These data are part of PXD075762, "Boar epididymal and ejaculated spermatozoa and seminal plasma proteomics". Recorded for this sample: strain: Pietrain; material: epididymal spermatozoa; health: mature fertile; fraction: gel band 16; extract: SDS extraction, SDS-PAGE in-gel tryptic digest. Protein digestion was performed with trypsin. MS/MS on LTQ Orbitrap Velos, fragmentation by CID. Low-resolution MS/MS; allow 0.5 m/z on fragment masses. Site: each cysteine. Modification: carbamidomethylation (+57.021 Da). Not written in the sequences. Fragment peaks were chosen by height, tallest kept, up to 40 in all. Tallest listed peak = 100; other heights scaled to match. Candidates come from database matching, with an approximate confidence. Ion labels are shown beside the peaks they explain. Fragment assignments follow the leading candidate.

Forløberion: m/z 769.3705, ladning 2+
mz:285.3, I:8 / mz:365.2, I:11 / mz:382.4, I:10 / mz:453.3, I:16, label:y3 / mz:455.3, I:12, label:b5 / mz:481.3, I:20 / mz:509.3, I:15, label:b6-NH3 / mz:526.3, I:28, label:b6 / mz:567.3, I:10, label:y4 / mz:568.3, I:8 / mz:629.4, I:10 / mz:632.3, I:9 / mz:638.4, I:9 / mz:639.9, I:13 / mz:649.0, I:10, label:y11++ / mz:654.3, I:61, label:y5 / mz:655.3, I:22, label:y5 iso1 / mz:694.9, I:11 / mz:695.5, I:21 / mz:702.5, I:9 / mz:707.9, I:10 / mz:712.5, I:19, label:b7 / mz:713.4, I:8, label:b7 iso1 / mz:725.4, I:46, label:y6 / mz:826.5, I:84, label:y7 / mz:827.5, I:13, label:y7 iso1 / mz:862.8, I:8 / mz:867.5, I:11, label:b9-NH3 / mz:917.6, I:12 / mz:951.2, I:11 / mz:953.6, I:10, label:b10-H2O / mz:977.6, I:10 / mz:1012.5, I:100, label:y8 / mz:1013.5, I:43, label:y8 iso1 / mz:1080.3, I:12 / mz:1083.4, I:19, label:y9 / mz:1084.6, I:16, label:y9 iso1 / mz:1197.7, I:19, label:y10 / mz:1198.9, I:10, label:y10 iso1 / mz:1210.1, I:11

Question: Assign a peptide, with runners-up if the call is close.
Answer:
1. AGIVNAWTASNYDR (prob. 0.99)

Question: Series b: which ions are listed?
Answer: b5, b6 and b7.

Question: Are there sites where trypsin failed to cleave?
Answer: No missed sites.

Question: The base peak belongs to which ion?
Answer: m/z 1012.5 is labelled y8, which refers to the last 8 residues (WTASNYDR), charge 1+.

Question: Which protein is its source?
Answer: Lactadherin (MFGE8, P79385), residues 132 to 145; it is shared, with other genes numbering 6.